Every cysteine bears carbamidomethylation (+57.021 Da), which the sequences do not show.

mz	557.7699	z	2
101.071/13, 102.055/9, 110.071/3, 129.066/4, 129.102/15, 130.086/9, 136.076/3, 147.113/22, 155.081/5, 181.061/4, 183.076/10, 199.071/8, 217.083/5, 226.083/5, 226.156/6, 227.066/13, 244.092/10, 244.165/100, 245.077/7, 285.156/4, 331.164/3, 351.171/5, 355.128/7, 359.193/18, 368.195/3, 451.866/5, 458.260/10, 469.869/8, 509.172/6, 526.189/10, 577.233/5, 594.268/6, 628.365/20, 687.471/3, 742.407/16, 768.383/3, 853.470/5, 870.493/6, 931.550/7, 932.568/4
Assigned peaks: 147.113 (y1 +K) | 244.165 (y2 +P) | 359.193 (y3 +D) | 458.260 (y4 +V) | 628.365 (y6 +GL) | 742.407 (y7 +N) | 245.077 (b2 +ED) | 129.102 (y1-18) | 130.086 (y1-17) | 226.156 (y2-18) | 227.066 (b2-18) | 355.128 (b3-18) | 526.189 (b5-18) | 102.055 (a1) | 217.083 (a2) | 244.092 (DQ internal) | 285.156 (NGL internal) | 101.071 (imm Q)
Suggested sequence: EDQNGLVDPK (prob. 99%)
Modified residues: none | Precursor mass error: -4.5 ppm | Bond coverage: 7 of 9 | Source protein: Protein prune homolog 2 (PRUNE2, Q8WUY3) | Position in protein: 898-907 | Taxon: Homo sapiens | Measured neutral mass: 1113.525 Da

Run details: Sampled organism(s): Homo sapiens. The digesting enzyme was trypsin. Fragmentation by HCD.